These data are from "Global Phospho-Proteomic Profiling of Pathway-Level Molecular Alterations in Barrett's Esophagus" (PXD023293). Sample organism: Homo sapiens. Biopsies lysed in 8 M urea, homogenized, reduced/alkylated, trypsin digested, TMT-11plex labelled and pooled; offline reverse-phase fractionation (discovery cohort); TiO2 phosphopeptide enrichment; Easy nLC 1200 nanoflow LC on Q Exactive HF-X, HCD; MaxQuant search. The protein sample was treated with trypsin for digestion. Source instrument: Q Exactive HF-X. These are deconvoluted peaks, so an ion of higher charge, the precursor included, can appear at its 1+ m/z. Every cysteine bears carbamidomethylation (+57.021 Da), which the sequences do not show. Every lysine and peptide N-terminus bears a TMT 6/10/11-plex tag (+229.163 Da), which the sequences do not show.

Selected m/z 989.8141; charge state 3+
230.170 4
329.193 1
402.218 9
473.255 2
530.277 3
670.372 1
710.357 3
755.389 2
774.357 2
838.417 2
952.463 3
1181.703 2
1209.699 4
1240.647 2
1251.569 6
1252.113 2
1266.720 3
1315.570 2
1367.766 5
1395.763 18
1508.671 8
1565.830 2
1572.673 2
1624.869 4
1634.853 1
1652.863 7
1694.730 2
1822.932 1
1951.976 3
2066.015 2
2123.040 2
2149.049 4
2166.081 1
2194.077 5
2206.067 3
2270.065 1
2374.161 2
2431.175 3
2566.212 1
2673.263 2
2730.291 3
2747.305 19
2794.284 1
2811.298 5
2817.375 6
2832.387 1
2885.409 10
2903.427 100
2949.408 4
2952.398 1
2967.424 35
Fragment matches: 329.193 [y3]; 774.357 [y7]; 1315.570 [y13]; 1572.673 [y16]; 2270.065 [y21]; 2566.212 [y25]; 402.218 [b2]; 473.255 [b3]; 530.277 [b4]; 755.389 [b7]; 1209.699 [b9]; 1266.720 [b10]; 1395.763 [b11]; 1565.830 [b13]; 1652.863 [b14]; 1822.932 [b16]; 1951.976 [b17]; 2066.015 [b18]; 2123.040 [b19]; 2194.077 [b20]; 710.357 [y7-CH4SO]; 838.417 [y9-CH4SO]; 952.463 [y10-CH4SO]; 1251.569 [y13-CH4SO]; 1508.671 [y16-CH4SO]; 1694.730 [y18-CH4SO]; 2149.049 [y20-CH4SO]; 2206.067 [y21-CH4SO]; 2374.161 [y23-CH4SO]; 2431.175 [y24-CH4SO]; 1634.853 [b14-H2O]; 1181.703 [a9]; 1367.766 [a11]; 1624.869 [a14]; 2166.081 [a20]; 2967.424 [precursor]; 230.170 [tag ion]
Call: GDAGPAGPKGEP[Oxidation]GSP[Oxidation]GENGAP[Oxidation]GQM[Oxidation]GPR [70%]